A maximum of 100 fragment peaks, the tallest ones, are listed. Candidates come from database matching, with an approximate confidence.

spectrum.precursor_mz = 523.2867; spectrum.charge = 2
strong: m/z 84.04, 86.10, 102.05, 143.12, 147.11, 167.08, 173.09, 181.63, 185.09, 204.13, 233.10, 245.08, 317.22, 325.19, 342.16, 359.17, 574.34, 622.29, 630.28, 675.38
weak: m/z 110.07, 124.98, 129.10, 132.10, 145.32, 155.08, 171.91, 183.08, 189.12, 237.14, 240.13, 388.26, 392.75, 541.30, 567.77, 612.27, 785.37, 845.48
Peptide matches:
- EAGLTWAIGK (99%)
Calculated monoisotopic mass: 1044.5604 Da; Bonds covered: 7 of 9
Peak assignments: 84.04: imm(E-H2O), 86.10: imm(L/I), 102.05: a1+, 129.10: y1-H2O+, 147.11: y1+, 173.09: a2+, 183.08: b2-H2O+, 204.13: y2+, 317.22: y3+, 359.17: int TWA, 388.26: y4+, 574.34: y5+, 675.38: y6+, 845.48: y8+

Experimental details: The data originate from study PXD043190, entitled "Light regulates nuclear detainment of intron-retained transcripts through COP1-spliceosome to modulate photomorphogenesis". The sample was obtained from Arabidopsis thaliana. Conditions of this sample: genotype: DCS2 overexpression (YFP tag); treatment: immunoprecipitation bait DCS2 (YFP tag). The proteins had been digested by trypsin. Precursors were fragmented using HCD; instrument: Orbitrap Fusion.